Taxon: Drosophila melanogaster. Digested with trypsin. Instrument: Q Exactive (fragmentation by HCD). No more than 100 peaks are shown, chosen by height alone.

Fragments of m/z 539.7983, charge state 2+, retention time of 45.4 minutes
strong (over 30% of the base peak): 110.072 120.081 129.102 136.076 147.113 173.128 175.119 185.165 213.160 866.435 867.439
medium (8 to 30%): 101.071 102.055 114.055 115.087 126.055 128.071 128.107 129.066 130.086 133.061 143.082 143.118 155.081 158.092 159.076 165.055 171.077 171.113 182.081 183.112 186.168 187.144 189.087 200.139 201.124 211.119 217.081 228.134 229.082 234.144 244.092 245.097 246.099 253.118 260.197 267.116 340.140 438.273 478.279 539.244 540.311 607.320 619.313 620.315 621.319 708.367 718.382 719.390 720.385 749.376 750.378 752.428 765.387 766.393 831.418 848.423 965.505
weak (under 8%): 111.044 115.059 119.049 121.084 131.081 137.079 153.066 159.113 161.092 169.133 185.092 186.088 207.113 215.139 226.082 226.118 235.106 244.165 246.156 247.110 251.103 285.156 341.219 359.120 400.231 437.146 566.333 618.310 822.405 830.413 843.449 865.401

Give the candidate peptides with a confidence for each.
LVTGTEGFVR - secure, 99%

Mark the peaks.
102.055: immonium E; 120.081: immonium F; 121.084: immonium F M+1; 158.092: y1-17; 175.119: y1; 185.165: a2; 186.168: a2 M+1; 213.160: b2; 478.279: y4; 607.320: y5; 708.367: y6; 765.387: y7; 766.393: y7 M+1; 848.423: y8-18; 866.435: y8; 867.439: y8 M+1; 965.505: y9

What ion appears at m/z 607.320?
It is y5 at m/z 607.320: the last 5 residues (EGFVR), charge 1+.

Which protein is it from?
Lethal (3) 72Dn, isoform B (l(3)72Dn, M9PFG1), residues 170 to 179.